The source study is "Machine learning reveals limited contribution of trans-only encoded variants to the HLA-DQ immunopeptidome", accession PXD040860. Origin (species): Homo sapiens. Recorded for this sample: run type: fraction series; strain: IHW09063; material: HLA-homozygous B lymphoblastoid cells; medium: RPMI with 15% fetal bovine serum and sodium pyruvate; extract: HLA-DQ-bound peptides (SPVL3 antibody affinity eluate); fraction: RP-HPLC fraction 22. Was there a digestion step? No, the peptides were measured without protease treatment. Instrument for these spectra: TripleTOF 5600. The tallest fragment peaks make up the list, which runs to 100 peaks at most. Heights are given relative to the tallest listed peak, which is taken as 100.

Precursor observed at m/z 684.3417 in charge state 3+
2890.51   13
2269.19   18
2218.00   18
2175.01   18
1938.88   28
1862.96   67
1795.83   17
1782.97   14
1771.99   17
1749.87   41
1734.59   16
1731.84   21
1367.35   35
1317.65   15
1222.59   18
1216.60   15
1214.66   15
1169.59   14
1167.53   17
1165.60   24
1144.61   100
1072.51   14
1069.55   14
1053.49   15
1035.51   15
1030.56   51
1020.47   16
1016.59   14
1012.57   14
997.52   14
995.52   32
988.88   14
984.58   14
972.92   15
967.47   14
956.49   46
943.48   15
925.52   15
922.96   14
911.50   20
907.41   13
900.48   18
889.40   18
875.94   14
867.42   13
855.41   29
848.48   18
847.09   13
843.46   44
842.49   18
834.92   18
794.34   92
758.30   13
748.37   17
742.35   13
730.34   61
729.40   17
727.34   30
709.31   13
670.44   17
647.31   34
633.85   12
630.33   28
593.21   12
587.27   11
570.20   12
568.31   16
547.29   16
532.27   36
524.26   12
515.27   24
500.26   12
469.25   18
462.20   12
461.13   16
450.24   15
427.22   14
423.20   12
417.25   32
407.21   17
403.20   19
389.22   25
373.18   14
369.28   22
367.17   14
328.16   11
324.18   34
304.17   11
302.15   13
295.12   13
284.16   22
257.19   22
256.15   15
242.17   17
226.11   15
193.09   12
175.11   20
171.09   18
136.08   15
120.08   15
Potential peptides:
* STIVLRGSTDNLM(+15.99)DDIER 99%
Molecular formula: C83H143N25O33S | Error: +1.6 ppm | Bonds covered: 10 of 17 | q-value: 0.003 | Neutral mass: 2050.003 Da
Labelled peaks: 284.16 b3-18; 304.17 y2; 417.25 y3; 515.27 y4-17; 532.27 y4; 647.31 y5; 670.44 b6; 730.34 y6-64; 794.34 y6; 889.40 y7-18; 907.41 y7; 922.96 y16-18(2+); 1012.57 b10-18; 1030.56 b10; 1072.51 y9-64; 1144.61 b11; 1731.84 y15-18; 1749.87 y15; 1862.96 y16